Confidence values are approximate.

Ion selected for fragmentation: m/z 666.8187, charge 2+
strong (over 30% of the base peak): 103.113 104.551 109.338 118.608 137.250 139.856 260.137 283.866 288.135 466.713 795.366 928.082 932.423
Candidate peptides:
* TWLHTEFEGGR (prob. 90%)
Modified residues: none
Cleavages seen: 3 of 10
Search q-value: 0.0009
Residues whose order the peaks leave open: T1-W2, T5-R11
Matched peaks: 260.137 [a2], 288.135 [b2], 466.713 [y8^2+], 795.366 [y7], 932.423 [y8]

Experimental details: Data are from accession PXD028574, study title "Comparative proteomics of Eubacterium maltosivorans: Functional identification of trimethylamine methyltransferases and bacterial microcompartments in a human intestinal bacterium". Sample origin: Eubacterium maltosivorans. Cell pellets were sonicated, reduced (DTT), denatured (urea), alkylated (acrylamide), cleaned up by PAC on speedbeads, trypsin-digested overnight; peptides analysed by nanoLC-MS/MS on an Orbitrap Exploris 480. The protease used was trypsin. Spectra were recorded on Orbitrap Exploris 480 using HCD fragmentation.